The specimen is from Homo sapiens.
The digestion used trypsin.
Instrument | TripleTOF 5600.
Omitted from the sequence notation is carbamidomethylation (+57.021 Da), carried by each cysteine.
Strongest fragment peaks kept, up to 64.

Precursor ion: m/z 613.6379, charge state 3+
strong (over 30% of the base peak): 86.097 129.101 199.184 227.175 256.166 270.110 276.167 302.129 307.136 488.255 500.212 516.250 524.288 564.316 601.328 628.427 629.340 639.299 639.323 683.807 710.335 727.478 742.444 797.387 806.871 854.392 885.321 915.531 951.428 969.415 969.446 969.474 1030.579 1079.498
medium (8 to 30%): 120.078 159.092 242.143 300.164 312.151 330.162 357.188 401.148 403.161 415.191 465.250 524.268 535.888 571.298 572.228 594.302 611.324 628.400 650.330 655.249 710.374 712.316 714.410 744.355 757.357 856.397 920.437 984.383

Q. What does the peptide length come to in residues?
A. 16 residues.

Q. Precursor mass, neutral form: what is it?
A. Applying (m/z − 1.00728) × 3 yields 1837.892 Da.

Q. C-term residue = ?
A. The residue is arginine (R).

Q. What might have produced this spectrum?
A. LTDWILQDGSADTFTR, very high

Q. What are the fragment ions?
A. 276.167 [y2], 524.288 [y4], 639.299 [y5], 710.335 [y6], 797.387 [y7], 854.392 [y8], 969.415 [y9], 330.162 [b3], 516.250 [b4], 629.340 [b5], 951.428 [y9-H2O], 312.151 [b3-H2O], 611.324 [b5-H2O], 601.328 [a5], 403.161 [int(TDW)], 86.097 [immonium L/I], 120.078 [immonium F], 159.092 [immonium W]